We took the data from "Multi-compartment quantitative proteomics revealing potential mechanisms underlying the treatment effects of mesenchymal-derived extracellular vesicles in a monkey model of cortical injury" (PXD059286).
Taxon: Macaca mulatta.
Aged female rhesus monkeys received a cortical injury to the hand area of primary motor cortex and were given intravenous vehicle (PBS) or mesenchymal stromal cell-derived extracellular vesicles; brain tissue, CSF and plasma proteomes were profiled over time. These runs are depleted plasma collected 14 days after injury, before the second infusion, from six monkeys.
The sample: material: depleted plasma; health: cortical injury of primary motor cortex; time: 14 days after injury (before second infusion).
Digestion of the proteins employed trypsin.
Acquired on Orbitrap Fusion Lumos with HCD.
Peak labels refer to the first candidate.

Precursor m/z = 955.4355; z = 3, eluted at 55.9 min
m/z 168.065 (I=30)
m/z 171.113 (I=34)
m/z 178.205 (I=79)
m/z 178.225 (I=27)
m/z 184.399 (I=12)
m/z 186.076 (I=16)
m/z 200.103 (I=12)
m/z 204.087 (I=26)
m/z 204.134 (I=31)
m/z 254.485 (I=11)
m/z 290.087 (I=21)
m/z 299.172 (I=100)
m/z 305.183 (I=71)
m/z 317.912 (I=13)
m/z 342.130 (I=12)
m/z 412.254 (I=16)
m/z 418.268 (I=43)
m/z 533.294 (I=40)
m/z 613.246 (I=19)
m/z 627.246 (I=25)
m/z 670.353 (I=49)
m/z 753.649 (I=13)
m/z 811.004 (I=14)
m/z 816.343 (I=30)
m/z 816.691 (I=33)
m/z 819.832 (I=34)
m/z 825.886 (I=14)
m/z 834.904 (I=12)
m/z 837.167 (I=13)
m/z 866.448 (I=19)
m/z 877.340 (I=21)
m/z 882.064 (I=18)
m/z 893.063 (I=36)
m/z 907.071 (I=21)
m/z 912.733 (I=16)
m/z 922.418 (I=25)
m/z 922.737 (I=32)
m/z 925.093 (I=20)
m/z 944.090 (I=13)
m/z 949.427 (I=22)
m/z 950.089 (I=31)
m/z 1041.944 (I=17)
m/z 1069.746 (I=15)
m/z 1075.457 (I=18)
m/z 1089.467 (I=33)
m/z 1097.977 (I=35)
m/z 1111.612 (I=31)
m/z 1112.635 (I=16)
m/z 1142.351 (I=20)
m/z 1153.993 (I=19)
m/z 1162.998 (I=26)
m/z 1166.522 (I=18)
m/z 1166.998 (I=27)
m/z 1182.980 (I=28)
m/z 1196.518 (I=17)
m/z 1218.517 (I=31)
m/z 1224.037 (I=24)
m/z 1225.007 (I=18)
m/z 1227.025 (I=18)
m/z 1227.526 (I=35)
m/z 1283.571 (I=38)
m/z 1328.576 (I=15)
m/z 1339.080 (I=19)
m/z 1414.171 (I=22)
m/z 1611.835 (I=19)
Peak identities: 204.134 y2, 305.183 y3, 418.268 y4, 533.294 y5, 1111.612 y10, 1611.835 y14, 1227.025 y20^2, 1283.571 y21^2, 922.418 y23^3, 171.113 b2, 299.172 b3, 412.254 b4, 819.832 b13^2, 877.340 b14^2, 1097.977 b18^2, 1166.522 b19^2, 1153.993 y19-17^2, 1218.517 y20-17^2, 1339.080 y22-17^2, 1089.467 b18-17^2, 949.427 precursor-18^3, 200.103 int(AQ), 1227.526 y20^2 M+1
Assignment: VAQLEEQC[Carbamidomethyl]QEPC[Carbamidomethyl]KDTVQIHDITGK plus a calcium ion in place of two protons (+37.947 Da), site not determined
Conf.: fairly confident, 90%
Runners-up: n/a
Measured neutral mass: 2863.285 Da